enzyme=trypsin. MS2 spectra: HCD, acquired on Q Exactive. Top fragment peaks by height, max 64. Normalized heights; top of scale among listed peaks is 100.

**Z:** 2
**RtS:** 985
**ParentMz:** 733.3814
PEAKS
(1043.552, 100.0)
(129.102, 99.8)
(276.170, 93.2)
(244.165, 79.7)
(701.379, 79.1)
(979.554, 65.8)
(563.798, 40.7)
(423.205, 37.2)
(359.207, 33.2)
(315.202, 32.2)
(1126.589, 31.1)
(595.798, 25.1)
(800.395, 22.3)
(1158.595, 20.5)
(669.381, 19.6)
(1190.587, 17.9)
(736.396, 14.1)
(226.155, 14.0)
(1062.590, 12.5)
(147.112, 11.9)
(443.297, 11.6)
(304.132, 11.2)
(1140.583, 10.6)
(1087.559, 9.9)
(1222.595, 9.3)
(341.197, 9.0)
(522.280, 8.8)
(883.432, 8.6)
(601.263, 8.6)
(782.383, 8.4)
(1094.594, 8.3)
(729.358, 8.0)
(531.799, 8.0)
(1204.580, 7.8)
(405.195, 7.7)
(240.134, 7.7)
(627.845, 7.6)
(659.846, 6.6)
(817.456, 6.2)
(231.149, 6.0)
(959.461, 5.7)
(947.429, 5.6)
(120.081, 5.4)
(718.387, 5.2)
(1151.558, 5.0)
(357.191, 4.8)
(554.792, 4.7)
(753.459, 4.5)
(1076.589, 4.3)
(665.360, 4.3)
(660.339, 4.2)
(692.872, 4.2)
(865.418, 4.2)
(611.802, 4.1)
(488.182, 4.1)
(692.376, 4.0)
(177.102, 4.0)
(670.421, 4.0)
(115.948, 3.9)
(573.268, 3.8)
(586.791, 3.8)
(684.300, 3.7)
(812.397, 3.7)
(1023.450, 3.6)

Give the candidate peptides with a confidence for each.
FKM(+15.99)PEM(+15.99)NIKAPK, 99%

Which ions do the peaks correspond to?
imm F: 120.081
y1-H2O+: 129.102
y1+: 147.112
y2-H2O+: 226.155
y2+: 244.165
b2+: 276.170
y3+: 315.202
b3-CH4SO+: 359.207
b3-H2O+: 405.195
b3+: 423.205
y4+: 443.297
int. PEM(+15.99)N: 488.182
y9++: 522.280
y10-CH4SO++: 563.798
y10-H2O++: 586.791
y10++: 595.798
int. PEM(+15.99)NI: 601.263
b10++: 611.802
y11-CH4SO++: 627.845
y11++: 659.846
y6+: 670.421
p-CH4SO++: 701.379
int. PEM(+15.99)NIK: 729.358
y7-CH4SO+: 753.459
y7+: 817.456
b8-CH4SO+: 959.461
y9-CH4SO+: 979.554
y9+: 1043.552
b9-CH4SO+: 1087.559
y10-CH4SO+: 1126.589
b9+: 1151.558
b10-CH4SO+: 1158.595
y10+: 1190.587
b10-H2O+: 1204.580
b10+: 1222.595

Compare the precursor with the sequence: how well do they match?
We calculate m/z 733.3807, so the error is +0.9 ppm.